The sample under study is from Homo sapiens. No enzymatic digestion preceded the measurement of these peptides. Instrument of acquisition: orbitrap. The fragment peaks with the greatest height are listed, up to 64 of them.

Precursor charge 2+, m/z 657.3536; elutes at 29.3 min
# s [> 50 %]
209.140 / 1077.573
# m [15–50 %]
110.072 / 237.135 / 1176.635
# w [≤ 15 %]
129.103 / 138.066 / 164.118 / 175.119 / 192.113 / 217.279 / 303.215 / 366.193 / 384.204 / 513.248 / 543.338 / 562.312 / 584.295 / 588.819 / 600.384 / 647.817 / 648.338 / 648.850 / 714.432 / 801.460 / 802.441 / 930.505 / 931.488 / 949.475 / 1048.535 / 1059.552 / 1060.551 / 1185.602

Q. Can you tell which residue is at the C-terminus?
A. Residue: lysine (K).

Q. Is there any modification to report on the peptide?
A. No, nothing to report.

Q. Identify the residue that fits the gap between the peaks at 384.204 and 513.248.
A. The residue mass of glutamate (E) is 129.043, which matches the gap of 129.044.

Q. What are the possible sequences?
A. HVFESNPSIRK (99%)

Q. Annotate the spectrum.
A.
m/z 110.07: H immonium
m/z 129.10: y1-H2O
m/z 209.14: a2
m/z 237.14: b2
m/z 303.22: y2
m/z 366.19: b3-H2O
m/z 384.20: b3
m/z 513.25: b4
m/z 584.30: b10²⁺
m/z 588.82: y10²⁺
m/z 600.38: y5
m/z 714.43: y6
m/z 801.46: y7
m/z 930.51: y8
m/z 1059.55: y9-H2O
m/z 1060.55: y9-NH3
m/z 1077.57: y9
m/z 1176.64: y10

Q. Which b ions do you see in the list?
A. b2, b3, b4 and b10.